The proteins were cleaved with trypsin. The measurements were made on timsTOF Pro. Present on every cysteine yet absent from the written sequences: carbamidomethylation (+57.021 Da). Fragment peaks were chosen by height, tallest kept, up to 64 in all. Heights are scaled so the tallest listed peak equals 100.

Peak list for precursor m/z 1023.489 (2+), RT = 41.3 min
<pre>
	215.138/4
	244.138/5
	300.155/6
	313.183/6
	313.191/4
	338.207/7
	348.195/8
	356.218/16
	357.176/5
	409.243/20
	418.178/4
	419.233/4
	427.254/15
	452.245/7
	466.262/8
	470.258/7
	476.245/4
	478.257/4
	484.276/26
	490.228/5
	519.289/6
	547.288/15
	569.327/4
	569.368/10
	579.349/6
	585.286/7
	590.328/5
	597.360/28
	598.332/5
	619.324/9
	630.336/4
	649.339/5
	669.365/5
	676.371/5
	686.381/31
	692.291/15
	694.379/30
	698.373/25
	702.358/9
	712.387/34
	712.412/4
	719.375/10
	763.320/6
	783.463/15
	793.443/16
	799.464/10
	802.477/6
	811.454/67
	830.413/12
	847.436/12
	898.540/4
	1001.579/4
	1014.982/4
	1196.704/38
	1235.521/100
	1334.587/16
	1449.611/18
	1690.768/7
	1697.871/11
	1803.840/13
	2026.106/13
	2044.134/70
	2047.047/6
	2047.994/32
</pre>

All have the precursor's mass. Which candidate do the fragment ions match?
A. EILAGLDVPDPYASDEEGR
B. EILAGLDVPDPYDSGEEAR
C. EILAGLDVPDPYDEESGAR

(A)
b and y ions matched in the spectrum: 14 for A, 12 for B and 12 for C.

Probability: 0.99
Peak annotations: 1235.521 [y11], 811.454 [b8], 712.387 [b7], 694.379 [b7-18], 597.360 [b6], 484.276 [b5], 409.243 [b4-18], 1449.611 [y13], 793.443 [b8-18], 356.218 [b3], 1334.587 [y12], 427.254 [b4], 692.291 [y6], 783.463 [a8], 1803.840 [y17], 569.368 [a6], 466.262 [b5-18], 1690.768 [y16], 338.207 [b3-18], 579.349 [b6-18], 763.320 [y7], 490.228 [y4], 357.176 [internal-AGLD], 215.138 [a2]